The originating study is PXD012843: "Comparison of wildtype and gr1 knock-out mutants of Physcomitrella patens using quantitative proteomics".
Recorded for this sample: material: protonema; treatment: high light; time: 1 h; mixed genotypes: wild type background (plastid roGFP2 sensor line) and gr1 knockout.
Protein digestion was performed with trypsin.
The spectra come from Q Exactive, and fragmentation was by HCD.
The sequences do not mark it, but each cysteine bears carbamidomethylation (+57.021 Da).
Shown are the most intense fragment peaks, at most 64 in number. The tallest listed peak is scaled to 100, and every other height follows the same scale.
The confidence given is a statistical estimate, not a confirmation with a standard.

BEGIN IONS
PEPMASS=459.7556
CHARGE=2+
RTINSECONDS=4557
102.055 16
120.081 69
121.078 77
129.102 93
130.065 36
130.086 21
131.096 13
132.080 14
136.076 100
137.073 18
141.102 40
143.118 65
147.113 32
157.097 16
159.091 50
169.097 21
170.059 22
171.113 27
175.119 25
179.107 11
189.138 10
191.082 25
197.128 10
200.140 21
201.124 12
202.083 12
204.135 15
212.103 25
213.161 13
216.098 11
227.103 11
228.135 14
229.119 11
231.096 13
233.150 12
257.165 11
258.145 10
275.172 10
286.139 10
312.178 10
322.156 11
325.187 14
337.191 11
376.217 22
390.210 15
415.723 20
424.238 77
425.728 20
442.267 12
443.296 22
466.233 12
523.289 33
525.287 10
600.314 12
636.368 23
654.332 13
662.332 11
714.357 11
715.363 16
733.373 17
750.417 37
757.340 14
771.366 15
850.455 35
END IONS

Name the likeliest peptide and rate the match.
APNIFTQK
Probability correct: 99%
Alternatives: n/a

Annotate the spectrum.
120.081 F immonium, 129.102 y1-H2O, 130.086 y1-NH3, 141.102 a2, 147.113 y1, 169.097 b2, 258.145 y2-NH3, 275.172 y2, 325.187 PNI internal, 376.217 y3, 415.723 y7-NH3 2+, 424.238 y7 2+, 523.289 y4, 525.287 b5-H2O, 636.368 y5, 750.417 y6

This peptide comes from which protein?
Small ribosomal subunit protein eS1 (LOC112275360, A9SLV9), residues 34 to 41.

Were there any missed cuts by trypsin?
There are none.